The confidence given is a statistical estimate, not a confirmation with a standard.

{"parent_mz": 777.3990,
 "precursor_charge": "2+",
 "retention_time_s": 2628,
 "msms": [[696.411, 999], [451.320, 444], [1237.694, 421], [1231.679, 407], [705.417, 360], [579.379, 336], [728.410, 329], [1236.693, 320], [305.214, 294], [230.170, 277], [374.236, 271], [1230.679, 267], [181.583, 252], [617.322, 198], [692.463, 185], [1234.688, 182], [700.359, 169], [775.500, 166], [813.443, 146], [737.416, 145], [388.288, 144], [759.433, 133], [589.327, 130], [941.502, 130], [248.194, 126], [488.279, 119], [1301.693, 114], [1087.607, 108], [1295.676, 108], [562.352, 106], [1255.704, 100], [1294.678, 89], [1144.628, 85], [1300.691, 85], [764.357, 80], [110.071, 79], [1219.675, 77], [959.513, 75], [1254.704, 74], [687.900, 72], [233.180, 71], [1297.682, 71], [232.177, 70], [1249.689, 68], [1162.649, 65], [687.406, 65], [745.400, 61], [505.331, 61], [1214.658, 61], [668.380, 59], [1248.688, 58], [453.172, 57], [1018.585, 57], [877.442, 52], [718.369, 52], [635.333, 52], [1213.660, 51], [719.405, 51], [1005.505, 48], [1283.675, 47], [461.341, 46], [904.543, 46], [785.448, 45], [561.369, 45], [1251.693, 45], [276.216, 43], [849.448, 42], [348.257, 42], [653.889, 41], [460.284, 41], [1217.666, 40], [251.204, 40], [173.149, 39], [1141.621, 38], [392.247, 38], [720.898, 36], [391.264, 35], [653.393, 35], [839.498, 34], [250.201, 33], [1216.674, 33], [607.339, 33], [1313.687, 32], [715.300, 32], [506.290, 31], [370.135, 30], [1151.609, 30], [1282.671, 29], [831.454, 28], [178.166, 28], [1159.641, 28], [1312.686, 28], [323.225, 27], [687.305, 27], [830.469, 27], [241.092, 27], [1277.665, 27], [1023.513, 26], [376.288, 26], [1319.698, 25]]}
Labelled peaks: 451.320 (y1), 579.379 (y2), 692.463 (y3), 839.498 (y4), 715.300 (b3), 561.369 (y2-H2O), 562.352 (y2-NH3), 775.500 (y4-CH4SO), 904.543 (y5-CH4SO), 1018.585 (y6-CH4SO), 488.279 (b2-H3PO4), 617.322 (b3-H3PO4), 764.357 (b4-H3PO4), 877.442 (b5-H3PO4), 1005.505 (b6-H3PO4), 687.305 (a3), 728.410 (precursor-H3PO4²⁺), 745.400 (precursor-CH4SO²⁺), 305.214 (tag ion)
Leading candidate: [+304.2071]-S[+79.9663]NEM[+15.9949]IQK[+304.2071] (99%)
Modifications: a TMTpro tag on the N-terminus, phosphorylation on S1, oxidation on M4 and a TMTpro tag on K7
Precursor mass error: +1.1 ppm
Explained intensity: 25%
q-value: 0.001
Organism: Plasmodium falciparum
Neutral mass: 1552.783 Da
Order not shown by the fragments: S1-E3

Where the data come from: Sample species: Plasmodium falciparum 3D7. Enzymatic digestion was performed using trypsin. Mass spectrometer Orbitrap Eclipse, fragmentation HCD.